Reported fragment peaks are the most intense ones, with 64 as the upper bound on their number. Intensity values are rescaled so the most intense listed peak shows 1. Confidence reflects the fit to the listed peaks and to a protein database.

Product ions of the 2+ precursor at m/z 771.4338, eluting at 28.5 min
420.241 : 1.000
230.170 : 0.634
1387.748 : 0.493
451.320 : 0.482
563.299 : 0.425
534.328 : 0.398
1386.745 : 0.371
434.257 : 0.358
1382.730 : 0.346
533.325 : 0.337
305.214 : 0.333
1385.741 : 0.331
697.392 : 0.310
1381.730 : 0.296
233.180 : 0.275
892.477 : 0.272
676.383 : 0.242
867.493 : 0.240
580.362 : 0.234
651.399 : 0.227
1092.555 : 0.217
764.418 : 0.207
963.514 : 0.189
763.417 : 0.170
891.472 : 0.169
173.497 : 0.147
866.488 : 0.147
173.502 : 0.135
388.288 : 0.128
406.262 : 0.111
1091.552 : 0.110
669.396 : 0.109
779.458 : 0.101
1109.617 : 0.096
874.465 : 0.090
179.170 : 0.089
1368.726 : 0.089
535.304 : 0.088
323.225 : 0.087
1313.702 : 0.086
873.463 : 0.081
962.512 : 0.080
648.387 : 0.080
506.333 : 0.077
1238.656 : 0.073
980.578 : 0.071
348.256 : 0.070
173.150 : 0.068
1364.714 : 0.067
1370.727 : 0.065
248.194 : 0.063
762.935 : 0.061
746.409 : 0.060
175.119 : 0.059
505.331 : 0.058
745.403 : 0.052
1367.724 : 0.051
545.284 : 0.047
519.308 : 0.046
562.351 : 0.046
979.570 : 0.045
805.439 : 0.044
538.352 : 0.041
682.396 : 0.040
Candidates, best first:
1) (+304.21)-EELSQAEK(+304.21) [99%]
PTMs: a TMTpro tag on the N-terminus and a TMTpro tag on K8 | Calculated monoisotopic mass: 1540.8594 Da | Explained intensity: 32% | Bond coverage: 7 of 7 | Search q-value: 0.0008 | Taxon: Rattus norvegicus
Fragment ions: 305.21 whole tag; 406.26 a1; 434.26 b1; 451.32 y1; 535.30 a2; 545.28 b2-H2O; 562.35 y2-H2O; 563.30 b2; 580.36 y2; 648.39 a3; 651.40 y3; 676.38 b3; 745.40 b4-H2O; 763.42 b4; 779.46 y4; 866.49 y5; 873.46 b5-H2O; 874.47 b5-H2O M+1; 891.47 b5; 962.51 b6; 979.57 y6; 1091.55 b7

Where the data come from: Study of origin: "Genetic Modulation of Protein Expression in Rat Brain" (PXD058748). Source organism: Rattus norvegicus. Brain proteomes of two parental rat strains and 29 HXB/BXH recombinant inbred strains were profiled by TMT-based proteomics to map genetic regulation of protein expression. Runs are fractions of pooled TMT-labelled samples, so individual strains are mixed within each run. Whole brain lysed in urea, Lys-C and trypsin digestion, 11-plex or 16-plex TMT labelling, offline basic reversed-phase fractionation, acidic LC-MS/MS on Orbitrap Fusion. Conditions of this sample: material: whole brain. The enzyme used for digestion was trypsin. MS/MS on Orbitrap Fusion, fragmentation by HCD.